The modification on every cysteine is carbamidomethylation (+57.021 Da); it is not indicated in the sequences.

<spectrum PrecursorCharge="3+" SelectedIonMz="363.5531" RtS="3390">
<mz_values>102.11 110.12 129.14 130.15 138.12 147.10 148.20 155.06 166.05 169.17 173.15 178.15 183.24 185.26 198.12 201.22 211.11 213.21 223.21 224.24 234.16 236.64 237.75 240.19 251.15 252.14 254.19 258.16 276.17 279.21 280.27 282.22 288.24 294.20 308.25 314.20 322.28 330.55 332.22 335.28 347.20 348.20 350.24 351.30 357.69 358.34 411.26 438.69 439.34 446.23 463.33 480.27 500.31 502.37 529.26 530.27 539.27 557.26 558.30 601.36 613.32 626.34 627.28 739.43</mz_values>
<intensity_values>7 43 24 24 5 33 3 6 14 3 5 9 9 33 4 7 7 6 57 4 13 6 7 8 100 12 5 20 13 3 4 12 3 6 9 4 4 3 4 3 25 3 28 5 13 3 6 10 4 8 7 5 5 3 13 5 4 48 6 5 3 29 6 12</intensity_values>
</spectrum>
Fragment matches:
110.12	imm H
129.14	y(1)-H2O+
147.10	y(1)+
185.26	a(2)+
213.21	b(2)+
258.16	y(2)-H2O+
276.17	y(2)+
332.22	b(3)-H2O+
347.20	y(3)+
350.24	b(3)+
351.30	b(3)+ 13C
357.69	p-H2O+++
438.69	y(8)++
446.23	y(4)+
463.33	b(4)+
529.26	y(5)+
530.27	y(5)+ 13C
626.34	y(6)+
627.28	y(6)+ 13C
739.43	y(7)+
Call: VLHLPT[Dehydrated]VAEK
Probability correct: 0.90
Modified residues: dehydration on T6
Monoisotopic mass: 1087.6390 Da
Precursor mass error: -1.4 ppm
Backbone bonds with an ion: 8 of 9
Precursor neutral mass: 1087.637 Da
Order not fixed by the main ion series: V1-L2

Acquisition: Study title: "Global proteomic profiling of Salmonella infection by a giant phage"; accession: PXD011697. Conditions of this sample: organism: Salmonella enterica serovar Typhimurium; material: cells; medium: M9CA medium with glucose. Enzymatic digestion was performed using trypsin. The measurements were made on Orbitrap Fusion Lumos. Fragment masses are of low resolution, good to about 0.5 m/z.